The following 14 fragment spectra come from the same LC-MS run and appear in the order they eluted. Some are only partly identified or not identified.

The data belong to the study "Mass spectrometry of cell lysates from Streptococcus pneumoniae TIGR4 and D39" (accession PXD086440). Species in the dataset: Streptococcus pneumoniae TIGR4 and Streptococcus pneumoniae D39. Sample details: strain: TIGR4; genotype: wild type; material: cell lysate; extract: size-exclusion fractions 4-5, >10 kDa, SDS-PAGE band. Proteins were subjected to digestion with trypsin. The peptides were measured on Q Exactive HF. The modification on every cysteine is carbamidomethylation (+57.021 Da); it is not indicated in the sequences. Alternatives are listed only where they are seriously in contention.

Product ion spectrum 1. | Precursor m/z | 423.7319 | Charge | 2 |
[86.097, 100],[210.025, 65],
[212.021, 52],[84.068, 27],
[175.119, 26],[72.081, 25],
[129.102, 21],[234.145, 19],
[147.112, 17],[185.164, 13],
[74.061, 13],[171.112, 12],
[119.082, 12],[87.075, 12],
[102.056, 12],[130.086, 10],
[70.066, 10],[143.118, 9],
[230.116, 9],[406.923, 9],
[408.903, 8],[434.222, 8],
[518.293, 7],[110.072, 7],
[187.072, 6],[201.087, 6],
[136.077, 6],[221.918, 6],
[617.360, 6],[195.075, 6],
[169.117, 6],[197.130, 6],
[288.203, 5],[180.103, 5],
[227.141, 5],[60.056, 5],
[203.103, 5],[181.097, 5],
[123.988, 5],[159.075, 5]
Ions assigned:
m/z 147.112: y1
m/z 234.145: y2
m/z 434.222: y4
m/z 171.112: b2
m/z 129.102: y1-H2O
m/z 130.086: y1-NH3
m/z 143.118: a2
m/z 86.097: immonium L/I
m/z 102.056: immonium E
Likeliest peptide: LGEIAESK
Certainty: 0.95
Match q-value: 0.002; Protein: Serine protease, subtilase family (SP_0641, A0A0H2UP55)

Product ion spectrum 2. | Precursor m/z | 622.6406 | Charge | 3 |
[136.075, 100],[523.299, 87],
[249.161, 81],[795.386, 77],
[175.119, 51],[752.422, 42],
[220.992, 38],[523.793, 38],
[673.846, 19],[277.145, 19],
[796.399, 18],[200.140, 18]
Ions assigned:
m/z 175.119: y1
m/z 752.422: y6
m/z 523.299: y8++
m/z 673.846: y11++
m/z 795.386: y14++
m/z 249.161: a2
m/z 136.075: immonium Y
Likeliest peptide: YIGADGEDHRPVMIHR
Certainty: 0.90
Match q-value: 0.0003; Protein: Threonine--tRNA ligase (thrS, Q04JD7)

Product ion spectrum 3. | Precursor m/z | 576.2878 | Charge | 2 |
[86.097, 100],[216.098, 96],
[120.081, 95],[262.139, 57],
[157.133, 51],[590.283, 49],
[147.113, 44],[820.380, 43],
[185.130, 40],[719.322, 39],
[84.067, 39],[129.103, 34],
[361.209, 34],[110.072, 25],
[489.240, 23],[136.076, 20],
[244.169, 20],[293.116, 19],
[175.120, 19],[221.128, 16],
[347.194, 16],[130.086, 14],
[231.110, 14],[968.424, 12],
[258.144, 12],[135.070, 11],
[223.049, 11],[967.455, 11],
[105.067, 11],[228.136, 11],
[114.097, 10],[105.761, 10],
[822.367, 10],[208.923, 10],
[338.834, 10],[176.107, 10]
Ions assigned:
m/z 175.120: y1
m/z 489.240: y4
m/z 590.283: y5
m/z 719.322: y6
m/z 820.380: y7
m/z 967.455: y8
m/z 185.130: b2
m/z 157.133: a2
m/z 86.097: immonium L/I
m/z 120.081: immonium F
Likeliest peptide: LAFTETGQER
Certainty: 0.99
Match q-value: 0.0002; Protein: Immunity protein, putative (SPD_1785, A0A0H2ZQK1)

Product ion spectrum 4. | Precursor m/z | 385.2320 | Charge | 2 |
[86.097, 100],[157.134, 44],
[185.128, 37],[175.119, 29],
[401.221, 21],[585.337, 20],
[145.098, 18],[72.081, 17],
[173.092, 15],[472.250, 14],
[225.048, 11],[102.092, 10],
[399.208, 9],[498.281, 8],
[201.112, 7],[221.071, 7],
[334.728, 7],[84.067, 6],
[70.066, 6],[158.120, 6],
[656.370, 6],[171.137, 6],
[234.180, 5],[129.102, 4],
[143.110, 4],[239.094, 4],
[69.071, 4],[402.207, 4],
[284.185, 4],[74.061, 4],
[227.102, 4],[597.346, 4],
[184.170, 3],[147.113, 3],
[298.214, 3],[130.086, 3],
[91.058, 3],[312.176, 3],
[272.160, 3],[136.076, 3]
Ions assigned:
m/z 175.119: y1
m/z 401.221: y3
m/z 472.250: y4
m/z 585.337: y5
m/z 656.370: y6
m/z 185.128: b2
m/z 298.214: b3
m/z 157.134: a2
m/z 227.102: int PE
m/z 70.066: immonium P
m/z 86.097: immonium L/I
Likeliest peptide: IALAPER
Certainty: 0.50
Could also be: IAIAPER 0.50

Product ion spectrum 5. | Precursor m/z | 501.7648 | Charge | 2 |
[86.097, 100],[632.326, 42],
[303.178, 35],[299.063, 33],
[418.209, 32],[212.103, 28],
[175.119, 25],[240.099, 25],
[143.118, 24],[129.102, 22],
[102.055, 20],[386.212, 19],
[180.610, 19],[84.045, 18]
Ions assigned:
m/z 175.119: y1
m/z 303.178: y3
m/z 418.209: y4
m/z 632.326: y6
m/z 240.099: b2-H2O
m/z 84.045: immonium E-H2O
m/z 86.097: immonium L/I
m/z 102.055: immonium E
Likeliest peptide: QELTLDAGR
Certainty: 0.99
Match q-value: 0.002; Protein: Cell shape-determining protein MreC (mreC, Q8DMY2)

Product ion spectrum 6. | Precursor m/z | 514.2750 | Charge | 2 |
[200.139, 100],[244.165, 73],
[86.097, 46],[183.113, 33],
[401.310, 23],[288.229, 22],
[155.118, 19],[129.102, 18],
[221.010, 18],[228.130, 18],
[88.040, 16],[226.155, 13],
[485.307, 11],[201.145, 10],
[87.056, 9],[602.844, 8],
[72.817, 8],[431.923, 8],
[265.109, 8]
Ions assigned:
m/z 244.165: y2
m/z 485.307: y5
m/z 228.130: b2
m/z 129.102: y1-H2O
m/z 226.155: y2-H2O
m/z 87.056: a1
m/z 200.139: a2
m/z 86.097: immonium L/I
m/z 88.040: immonium D
m/z 201.145: a2 13C
Likeliest peptide: NLADEAGLPK
Certainty: 0.45
Could also be: NLADEAGIPK 0.45

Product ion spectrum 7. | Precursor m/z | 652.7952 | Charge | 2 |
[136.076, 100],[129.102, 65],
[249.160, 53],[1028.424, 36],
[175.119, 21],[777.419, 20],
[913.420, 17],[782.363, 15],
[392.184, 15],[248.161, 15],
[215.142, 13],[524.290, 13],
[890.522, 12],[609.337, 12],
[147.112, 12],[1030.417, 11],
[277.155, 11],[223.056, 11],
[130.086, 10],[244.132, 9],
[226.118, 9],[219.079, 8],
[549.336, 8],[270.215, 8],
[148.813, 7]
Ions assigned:
m/z 175.119: y1
m/z 524.290: y4
m/z 782.363: y6
m/z 913.420: y7
m/z 1028.424: y8
m/z 277.155: b2
m/z 392.184: b3
m/z 249.160: a2
m/z 136.076: immonium Y
Likeliest peptide: YLDMEESYVR
Certainty: 0.99
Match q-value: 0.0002; Protein: Penicillin-binding protein 2x (pbpX, P14677)

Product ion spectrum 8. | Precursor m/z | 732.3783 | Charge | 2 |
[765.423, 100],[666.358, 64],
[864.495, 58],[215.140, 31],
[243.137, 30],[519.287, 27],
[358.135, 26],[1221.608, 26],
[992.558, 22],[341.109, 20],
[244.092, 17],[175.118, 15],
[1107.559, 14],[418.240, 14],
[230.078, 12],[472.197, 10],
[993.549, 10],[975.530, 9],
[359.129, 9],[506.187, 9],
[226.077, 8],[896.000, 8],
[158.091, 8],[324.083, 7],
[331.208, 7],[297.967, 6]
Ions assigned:
m/z 175.118: y1
m/z 331.208: y3
m/z 418.240: y4
m/z 519.287: y5
m/z 666.358: y6
m/z 765.423: y7
m/z 864.495: y8
m/z 992.558: y9
m/z 1107.559: y10
m/z 1221.608: y11
m/z 243.137: b2
m/z 472.197: b4
m/z 158.091: y1-NH3
m/z 975.530: y9-NH3
m/z 215.140: a2
m/z 230.078: int ND
m/z 244.092: int EN
m/z 358.135: int NDQ
Likeliest peptide: IENDQVVFTSGVR
Certainty: 0.99
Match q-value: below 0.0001; Protein: Chorismate synthase (aroC, Q04JX3)

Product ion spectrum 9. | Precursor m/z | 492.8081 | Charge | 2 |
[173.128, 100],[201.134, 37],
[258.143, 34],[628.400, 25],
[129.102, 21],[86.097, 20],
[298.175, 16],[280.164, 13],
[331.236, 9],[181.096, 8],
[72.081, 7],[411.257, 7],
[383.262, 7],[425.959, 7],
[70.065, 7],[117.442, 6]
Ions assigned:
m/z 331.236: y3
m/z 628.400: y6
m/z 258.143: b3
m/z 129.102: y1-H2O
m/z 173.128: a2
m/z 280.164: int VPT-H2O
m/z 298.175: int VPT
m/z 411.257: int PTVI
m/z 70.065: immonium P
m/z 72.081: immonium V
m/z 86.097: immonium L/I
Likeliest peptide: SLGVPTVIAK
Certainty: 0.90
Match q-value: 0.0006; Protein: Potassium uptake protein, Trk family protein (SPD_0077, A0A0H2ZNB5)

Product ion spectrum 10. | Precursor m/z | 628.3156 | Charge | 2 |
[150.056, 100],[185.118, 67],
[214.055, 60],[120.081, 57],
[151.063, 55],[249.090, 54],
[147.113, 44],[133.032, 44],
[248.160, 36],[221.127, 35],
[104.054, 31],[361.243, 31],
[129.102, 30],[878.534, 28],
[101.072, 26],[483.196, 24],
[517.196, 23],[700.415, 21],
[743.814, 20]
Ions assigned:
m/z 147.113: y1
m/z 248.160: y2
m/z 361.243: y3
m/z 249.090: b2
m/z 129.102: y1-H2O
m/z 101.072: immonium Q
m/z 104.054: immonium M
m/z 120.081: immonium F
Likeliest peptide: TM(+15.99)EFEQLLTK
Certainty: 0.90
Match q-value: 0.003; Protein: tRNA modification GTPase MnmE (mnmE, Q04KR8)

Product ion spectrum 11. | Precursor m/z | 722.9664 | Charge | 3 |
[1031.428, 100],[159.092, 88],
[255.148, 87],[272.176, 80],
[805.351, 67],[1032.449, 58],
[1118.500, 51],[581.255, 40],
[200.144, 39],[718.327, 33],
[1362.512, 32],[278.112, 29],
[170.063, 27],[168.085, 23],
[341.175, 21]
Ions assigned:
m/z 718.327: y5
m/z 805.351: y6
m/z 1118.500: y9
m/z 1362.512: b11
m/z 272.176: a2
m/z 278.112: int NY
m/z 159.092: immonium W
Likeliest peptide: WLGM(+15.99)DWDESPESHENYR
Certainty: 0.60

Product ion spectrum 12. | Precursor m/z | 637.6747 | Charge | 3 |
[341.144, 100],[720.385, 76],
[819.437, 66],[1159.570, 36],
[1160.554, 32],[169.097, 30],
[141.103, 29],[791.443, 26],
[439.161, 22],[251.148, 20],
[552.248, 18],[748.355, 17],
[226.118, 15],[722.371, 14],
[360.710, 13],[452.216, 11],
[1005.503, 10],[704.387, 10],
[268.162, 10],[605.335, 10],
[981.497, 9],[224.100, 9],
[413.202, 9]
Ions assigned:
m/z 360.710: y6++
m/z 439.161: b4
m/z 552.248: b5
m/z 748.355: b7
m/z 1005.503: b10
Likeliest peptide: DGHEIPVISGSVPPHLTR
Certainty: 0.90
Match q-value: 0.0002; Protein: Glutamyl aminopeptidase PepA (pepA, A0A0H2ZP50)

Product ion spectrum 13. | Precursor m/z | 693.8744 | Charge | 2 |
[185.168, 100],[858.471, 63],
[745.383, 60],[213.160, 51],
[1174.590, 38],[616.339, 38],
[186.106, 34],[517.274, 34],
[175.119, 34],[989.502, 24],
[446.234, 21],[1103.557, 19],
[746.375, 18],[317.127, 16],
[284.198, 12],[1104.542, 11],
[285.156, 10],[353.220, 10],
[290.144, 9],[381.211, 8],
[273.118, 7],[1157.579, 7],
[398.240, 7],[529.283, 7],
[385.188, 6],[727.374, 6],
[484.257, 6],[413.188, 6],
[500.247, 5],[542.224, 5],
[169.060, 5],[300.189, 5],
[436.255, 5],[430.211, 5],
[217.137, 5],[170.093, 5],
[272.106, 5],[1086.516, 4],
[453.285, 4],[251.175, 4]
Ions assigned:
m/z 175.119: y1
m/z 290.144: y2
m/z 446.234: y4
m/z 517.274: y5
m/z 616.339: y6
m/z 745.383: y7
m/z 858.471: y8
m/z 989.502: y9
m/z 1103.557: y10
m/z 1174.590: y11
m/z 213.160: b2
m/z 284.198: b3
m/z 398.240: b4
m/z 529.283: b5
m/z 273.118: y2-NH3
m/z 500.247: y5-NH3
m/z 727.374: y7-H2O
m/z 1086.516: y10-NH3
m/z 1157.579: y11-NH3
m/z 381.211: b4-NH3
m/z 185.168: a2
m/z 285.156: int VAN
m/z 317.127: int ANM
m/z 430.211: int ANML
Likeliest peptide: LVANMLEVAGVDR
Certainty: 0.99
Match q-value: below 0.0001; Protein: Ribose-phosphate pyrophosphokinase 1 (prs1, P65239)

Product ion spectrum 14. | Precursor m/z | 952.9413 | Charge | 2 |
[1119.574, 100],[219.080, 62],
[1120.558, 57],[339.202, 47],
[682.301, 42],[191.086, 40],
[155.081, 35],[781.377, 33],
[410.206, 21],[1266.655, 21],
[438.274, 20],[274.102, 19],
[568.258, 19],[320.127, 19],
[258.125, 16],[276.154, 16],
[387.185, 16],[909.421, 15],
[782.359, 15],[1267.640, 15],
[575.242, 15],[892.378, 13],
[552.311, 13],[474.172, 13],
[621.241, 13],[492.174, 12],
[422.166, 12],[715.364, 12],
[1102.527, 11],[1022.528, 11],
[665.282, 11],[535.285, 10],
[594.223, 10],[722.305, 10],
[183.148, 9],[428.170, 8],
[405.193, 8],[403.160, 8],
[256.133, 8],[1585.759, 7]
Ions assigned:
m/z 276.154: y2
m/z 405.193: y3
m/z 568.258: y4
m/z 682.301: y5
m/z 781.377: y6
m/z 909.421: y7
m/z 1022.528: y8
m/z 1119.574: y9
m/z 1266.655: y10
m/z 1585.759: y13
m/z 219.080: b2
m/z 320.127: b3
m/z 492.174: b5
m/z 387.185: y3-H2O
m/z 665.282: y5-NH3
m/z 1102.527: y9-NH3
m/z 155.081: b2-CH4SO
m/z 474.172: b5-H2O
m/z 575.242: b6-CH4SO
m/z 621.241: b6-H2O
m/z 191.086: a2
m/z 274.102: int TGD
m/z 339.202: int PLQ
m/z 552.311: int PLQVN
Likeliest peptide: M(+15.99)ATGDFFPLQVNYEEK
Certainty: 0.99
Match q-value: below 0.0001; Protein: Polyribonucleotide nucleotidyltransferase (pnp, Q04LT4)